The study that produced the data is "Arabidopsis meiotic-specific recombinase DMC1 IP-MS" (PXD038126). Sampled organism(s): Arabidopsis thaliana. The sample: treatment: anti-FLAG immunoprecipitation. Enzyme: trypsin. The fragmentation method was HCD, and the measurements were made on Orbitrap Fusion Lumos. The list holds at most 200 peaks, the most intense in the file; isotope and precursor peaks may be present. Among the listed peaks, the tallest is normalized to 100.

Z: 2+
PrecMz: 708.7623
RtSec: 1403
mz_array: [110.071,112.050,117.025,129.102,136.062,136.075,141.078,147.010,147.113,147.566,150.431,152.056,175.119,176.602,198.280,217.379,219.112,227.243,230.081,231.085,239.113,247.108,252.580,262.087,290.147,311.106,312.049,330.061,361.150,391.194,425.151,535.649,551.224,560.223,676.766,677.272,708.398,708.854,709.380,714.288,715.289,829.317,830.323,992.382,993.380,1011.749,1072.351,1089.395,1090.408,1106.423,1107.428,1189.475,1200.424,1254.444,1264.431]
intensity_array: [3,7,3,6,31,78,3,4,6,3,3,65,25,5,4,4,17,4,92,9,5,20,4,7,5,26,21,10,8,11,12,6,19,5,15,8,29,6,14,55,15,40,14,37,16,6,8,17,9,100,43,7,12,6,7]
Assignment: YM[Oxidation]NYDYC[Carbamidomethyl]TDR [secure]
Mods: oxidation on M2 and carbamidomethylation on C7
Molecular formula: C59H81N15O22S2
Calculated monoisotopic mass: 1415.5122 Da
Error: -1.5 ppm
Bonds covered: 8 of 9
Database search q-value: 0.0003
Neutral mass: 1415.510 Da
Peak identities:
ion	m/z
imm. Y	136.08
y1	175.12
b2-CH4SO	247.11
int. M[Oxidation]N	262.09
y2	290.15
b2	311.11
b3-CH4SO	361.15
y3	391.19
b3	425.15
y4	551.22
p-CH4SO++	676.77
p-CH4SO++ isotope	677.27
y5	714.29
y5 isotope	715.29
y6	829.32
y6 isotope	830.32
y7	992.38
y7 isotope	993.38
y8-NH3	1089.40
y8-NH3 isotope	1090.41
y8	1106.42
y8 isotope	1107.43